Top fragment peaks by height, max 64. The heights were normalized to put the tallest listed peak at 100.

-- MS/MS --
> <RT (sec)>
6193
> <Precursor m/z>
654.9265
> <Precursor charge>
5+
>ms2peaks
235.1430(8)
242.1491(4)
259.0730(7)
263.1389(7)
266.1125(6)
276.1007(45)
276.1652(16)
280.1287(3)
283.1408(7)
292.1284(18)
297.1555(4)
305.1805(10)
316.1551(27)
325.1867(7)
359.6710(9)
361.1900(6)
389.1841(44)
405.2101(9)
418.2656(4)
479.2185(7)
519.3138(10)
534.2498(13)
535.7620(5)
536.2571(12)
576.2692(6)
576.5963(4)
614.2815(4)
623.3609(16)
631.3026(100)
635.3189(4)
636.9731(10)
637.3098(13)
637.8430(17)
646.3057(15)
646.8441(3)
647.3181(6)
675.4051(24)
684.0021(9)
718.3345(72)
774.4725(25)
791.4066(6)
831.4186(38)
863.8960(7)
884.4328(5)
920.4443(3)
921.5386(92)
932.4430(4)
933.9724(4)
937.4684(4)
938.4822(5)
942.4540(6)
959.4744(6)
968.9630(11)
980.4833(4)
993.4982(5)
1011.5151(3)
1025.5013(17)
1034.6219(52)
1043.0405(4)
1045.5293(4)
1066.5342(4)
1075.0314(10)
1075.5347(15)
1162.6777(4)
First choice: NPAPM(+15.99)HGHVILGSDHM(+15.99)PILVYQISPEETR [0.99]
Calculated mass: 3269.5962 Da
Mass error: -0.0 ppm
Intensity explained: 49%
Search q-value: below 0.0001
Protein: Squalene epoxidase ERG1 (ERG1, P32476)
Residues: 241-269
Precursor neutral mass: 3269.596 Da
Stretches of unproven order: N1-A3, P4-V9, L11-M16, P17-I18, T28-R29
Assignments: int. VY-CO at 235.1430 | int. QI at 242.1491 | int. VY at 263.1389 | b3-NH3 at 266.1125 | y2 at 276.1652 | b3 at 283.1408 | int. YQ at 292.1284 | y5++ at 316.1551 | y6++ at 359.6710 | y3 at 405.2101 | b9++ at 479.2185 | y4 at 534.2498 | b10++ at 535.7620 | b16+++ at 576.2692 | y5-NH3 at 614.2815 | y5 at 631.3026 | b18+++ at 646.3057 | b19+++ at 684.0021 | y6 at 718.3345 | y7 at 831.4186 | b16++ at 863.8960 | y8-NH3 at 942.4540 | y8 at 959.4744 | b18++ at 968.9630 | b19++ at 1025.5013 | b20-NH3++ at 1066.5342 | b20++ at 1075.0314 | b20++ 13C at 1075.5347

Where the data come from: The sample is from Saccharomyces cerevisiae. Experimental condition: material: whole cell lysate, affinity pulldown eluate; medium: YPD; time: mid-exponential phase. The digestion used trypsin. Analysis was carried out on Q Exactive.